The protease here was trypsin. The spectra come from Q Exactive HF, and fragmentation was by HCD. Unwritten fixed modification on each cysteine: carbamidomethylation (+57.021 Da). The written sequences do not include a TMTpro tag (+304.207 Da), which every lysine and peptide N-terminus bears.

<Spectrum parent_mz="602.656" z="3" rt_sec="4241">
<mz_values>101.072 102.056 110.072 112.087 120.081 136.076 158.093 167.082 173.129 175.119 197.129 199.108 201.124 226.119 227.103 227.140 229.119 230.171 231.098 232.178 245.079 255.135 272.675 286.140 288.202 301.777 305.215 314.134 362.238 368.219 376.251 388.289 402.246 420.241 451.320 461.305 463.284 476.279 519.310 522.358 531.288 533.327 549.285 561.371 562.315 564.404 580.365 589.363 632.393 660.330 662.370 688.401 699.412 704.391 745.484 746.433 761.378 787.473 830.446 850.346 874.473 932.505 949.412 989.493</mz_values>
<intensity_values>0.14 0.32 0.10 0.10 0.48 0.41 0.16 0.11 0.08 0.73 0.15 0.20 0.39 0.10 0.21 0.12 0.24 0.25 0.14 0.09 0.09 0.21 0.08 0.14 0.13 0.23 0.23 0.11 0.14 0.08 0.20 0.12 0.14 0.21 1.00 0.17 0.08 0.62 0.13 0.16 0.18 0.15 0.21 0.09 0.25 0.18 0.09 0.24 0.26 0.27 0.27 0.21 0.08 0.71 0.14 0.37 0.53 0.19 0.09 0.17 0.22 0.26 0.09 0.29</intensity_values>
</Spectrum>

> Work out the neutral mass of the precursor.
1804.946 Da, the result of (m/z minus 1.00728) times 3.

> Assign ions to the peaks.
175.119 → y1+
288.202 → y2+
402.246 → y3+
531.288 → y4+
660.330 → y5+
761.378 → y6+
874.473 → y7+
989.493 → y8+
362.238 → b1+
476.279 → b2+
589.363 → b3+
704.391 → b4+
932.505 → b6+
158.093 → y1-NH3+
561.371 → a3+
102.056 → Imm-E
112.087 → Imm-R-NH3
305.215 → cleaved tag

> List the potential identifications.
GNLDLDLTEENLR
Est. probability: 99%

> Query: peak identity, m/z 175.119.
m/z 175.119 is labelled y1+, which refers to the last residue (R), charge 1+.

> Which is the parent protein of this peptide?
Proline-rich spliceosome-associated (PSP) family protein / zinc knuckle (CCHC-type) family protein (MBB18.15, Q93YW4), residues 45 to 57; the same sequence is also encoded elsewhere (other genes: 4).

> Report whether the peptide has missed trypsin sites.
None present.

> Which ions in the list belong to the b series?
b1, b2, b3, b4 and b6.